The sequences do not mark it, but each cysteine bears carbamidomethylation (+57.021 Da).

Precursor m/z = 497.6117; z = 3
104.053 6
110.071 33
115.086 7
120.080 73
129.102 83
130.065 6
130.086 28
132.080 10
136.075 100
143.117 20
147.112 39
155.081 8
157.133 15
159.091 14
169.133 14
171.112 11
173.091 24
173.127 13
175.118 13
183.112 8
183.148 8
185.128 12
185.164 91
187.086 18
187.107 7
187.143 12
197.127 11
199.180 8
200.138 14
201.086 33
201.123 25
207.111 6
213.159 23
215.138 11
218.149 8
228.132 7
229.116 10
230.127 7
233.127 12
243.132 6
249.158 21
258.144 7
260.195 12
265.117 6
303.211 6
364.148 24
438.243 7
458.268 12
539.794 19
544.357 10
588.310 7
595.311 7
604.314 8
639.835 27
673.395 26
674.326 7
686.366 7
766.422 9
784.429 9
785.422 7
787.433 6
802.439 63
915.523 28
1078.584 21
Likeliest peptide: VIAEYIQ[+0.9840]EQLRK - firm, 99%
PTMs: deamidation on Q7; Formula: C67H111N17O21; Intensity explained: 61%; Bond coverage: 9 of 11; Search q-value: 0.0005; Residues the ladder does not order: V1-I2, Q9-L10
Labelled peaks:
104.053 6 none
110.071 33 none
115.086 7 none
120.080 73 none
129.102 83 y_1-H2O
130.065 6 none
130.086 28 y_1-NH3
132.080 10 none
136.075 100 imm(Y)
143.117 20 none
147.112 39 y_1
155.081 8 none
157.133 15 internal-IA-CO
159.091 14 none
169.133 14 none
171.112 11 none
173.091 24 internal-AE-CO
173.127 13 none
175.118 13 none
183.112 8 none
183.148 8 none
185.128 12 internal-IA
185.164 91 a_2
187.086 18 none
187.107 7 none
187.143 12 none
197.127 11 none
199.180 8 none
200.138 14 y_3-NH3(2+)
201.086 33 internal-AE
201.123 25 none
207.111 6 none
213.159 23 b_2
215.138 11 internal-IQ[+0.9840]-CO
218.149 8 none
228.132 7 none
229.116 10 none
230.127 7 none
233.127 12 none
243.132 6 internal-IQ[+0.9840]
249.158 21 none
258.144 7 none
260.195 12 none
265.117 6 none
303.211 6 y_2
364.148 24 internal-AEY
438.243 7 none
458.268 12 y_7(2+)
539.794 19 y_8(2+)
544.357 10 y_4
588.310 7 none
595.311 7 y_9-H2O(2+)
604.314 8 y_9(2+)
639.835 27 y_10(2+)
673.395 26 y_5
674.326 7 none
686.366 7 none
766.422 9 none
784.429 9 y_6-H2O
785.422 7 none
787.433 6 none
802.439 63 y_6
915.523 28 y_7
1078.584 21 y_8

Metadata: Cleaved with trypsin. Setup: Q Exactive Plus, HCD.